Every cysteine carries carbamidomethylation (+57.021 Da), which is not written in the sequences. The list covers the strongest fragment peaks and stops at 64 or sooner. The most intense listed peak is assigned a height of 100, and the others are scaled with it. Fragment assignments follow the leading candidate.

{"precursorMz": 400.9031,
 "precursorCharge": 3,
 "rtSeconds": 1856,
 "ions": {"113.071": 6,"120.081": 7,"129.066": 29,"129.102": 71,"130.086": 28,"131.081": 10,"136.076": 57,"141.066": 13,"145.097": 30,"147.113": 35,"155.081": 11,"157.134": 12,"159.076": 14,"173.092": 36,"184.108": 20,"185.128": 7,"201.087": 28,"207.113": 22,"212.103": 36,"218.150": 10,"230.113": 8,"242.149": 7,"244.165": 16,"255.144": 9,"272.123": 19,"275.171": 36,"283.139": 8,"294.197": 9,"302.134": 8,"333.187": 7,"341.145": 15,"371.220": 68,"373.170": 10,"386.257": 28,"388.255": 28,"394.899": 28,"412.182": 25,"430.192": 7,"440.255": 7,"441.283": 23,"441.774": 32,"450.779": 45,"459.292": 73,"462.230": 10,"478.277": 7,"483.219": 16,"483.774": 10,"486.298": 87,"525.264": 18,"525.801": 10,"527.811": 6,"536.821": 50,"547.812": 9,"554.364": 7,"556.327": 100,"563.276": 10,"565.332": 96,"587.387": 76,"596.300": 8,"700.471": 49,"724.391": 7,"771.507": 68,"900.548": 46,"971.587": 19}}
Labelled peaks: 147.113 -> y1 +K; 218.150 -> y2 +A; 275.171 -> y3 +G; 388.255 -> y4 +L; 459.292 -> y5 +A; 587.387 -> y6 +K; 294.197 -> y6^2+; 700.471 -> y7 +I; 771.507 -> y8 +A; 386.257 -> y8^2+; 900.548 -> y9 +E; 450.779 -> y9^2+; 971.587 -> y10 +A; 486.298 -> y10^2+; 536.821 -> y11^2+ +T; 565.332 -> y12^2+ +G; 129.066 -> b2 +AG; 230.113 -> b3 +T; 430.192 -> b5 +AE; 129.102 -> y1-18; 130.086 -> y1-17; 441.774 -> y9-18^2+; 527.811 -> y11-18^2+; 556.327 -> y12-18^2+; 212.103 -> b3-18; 283.139 -> b4-18; 412.182 -> b5-18; 483.219 -> b6-18; 596.300 -> b7-18; 724.391 -> b8-18; 394.899 -> precursor-18^3+; 131.081 -> int(GT-28); 141.066 -> int(GT-18); 145.097 -> int(TA-28); 155.081 -> int(TA-18); 157.134 -> int(AI-28); 159.076 -> int(GT); 173.092 -> int(TA); 185.128 -> int(AI); 201.087 -> int(AE); 242.149 -> int(ALG); 272.123 -> int(AEA); 302.134 -> int(TAE); 373.170 -> int(TAEA)
Top hit: AGTAEAIKALGAK [confident]
Theoretical neutral mass: 1199.6874 Da
Mass error: +0.1 ppm
Matched intensity: 80%
Bonds covered: 12 of 12
Taxon: Homo sapiens
Precursor neutral mass: 1199.687 Da
Residues whose order the peaks leave open: none

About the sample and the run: Taxonomy: Homo sapiens. The peptide ions were fragmented by HCD.